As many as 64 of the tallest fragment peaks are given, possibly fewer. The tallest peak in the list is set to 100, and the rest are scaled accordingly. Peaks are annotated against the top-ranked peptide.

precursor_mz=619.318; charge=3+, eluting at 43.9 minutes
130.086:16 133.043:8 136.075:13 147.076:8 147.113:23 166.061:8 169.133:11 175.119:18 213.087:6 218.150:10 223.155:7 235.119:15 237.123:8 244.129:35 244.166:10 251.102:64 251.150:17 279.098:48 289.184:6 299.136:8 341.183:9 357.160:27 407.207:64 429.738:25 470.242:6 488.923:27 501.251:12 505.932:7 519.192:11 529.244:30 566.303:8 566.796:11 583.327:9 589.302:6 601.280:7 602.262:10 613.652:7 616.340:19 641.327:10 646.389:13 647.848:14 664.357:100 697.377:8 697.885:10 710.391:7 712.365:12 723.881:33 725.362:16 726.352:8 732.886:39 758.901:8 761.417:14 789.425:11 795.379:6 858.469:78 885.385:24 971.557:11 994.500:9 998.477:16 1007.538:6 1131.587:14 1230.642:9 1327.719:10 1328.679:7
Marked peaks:
  147.113 y1 +K
  218.150 y2 +A
  289.184 y3 +A
  646.389 y6 +KQT
  761.417 y7 +D
  858.469 y8 +P
  429.738 y8++
  971.557 y9 +L
  1131.587 y10 +C[+57.0215]
  566.303 y10++
  1230.642 y11 +V
  1327.719 y12 +P
  664.357 y12++
  732.886 y13++ +H
  488.923 y13+++
  789.425 y14++ +I
  279.098 b2 +DY
  529.244 b4 +IH
  725.362 b6 +PV
  885.385 b7 +C[+57.0215]
  998.477 b8 +L
  130.086 y1-NH3
  723.881 y13-H2O++
  251.102 a2
  613.652 precursor-NH3+++
  213.087 internal-PD
  223.155 internal-IH-CO
  235.119 internal-HP
  244.129 internal-DK
  251.150 internal-IH
  341.183 internal-PDK
  357.160 internal-PVC[+57.0215]
  470.242 internal-PVC[+57.0215]L
  641.327 internal-PDKQTA
  133.043 imm(C(cam))
  136.075 imm(Y)
Peptide call: DYIHPVC[+57.0215]LPDKQTAAK
Assignment confidence: 99%
Also possible: none close
Intensity explained: 71% | Bond coverage: 12 of 15 | Protein match: Prothrombin (F2, P00735) | Protein's organism: Bos taurus | Neutral mass: 1854.932 Da | Cleavage: one end was not made by the enzyme | Stretches of unproven order: D1-Y2, K11-T13

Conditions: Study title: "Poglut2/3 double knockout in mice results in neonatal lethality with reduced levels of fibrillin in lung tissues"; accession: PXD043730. Sample organism: Mus musculus. Cleaved with trypsin. Mass spectrometer: Q Exactive. Fragmentation method: HCD.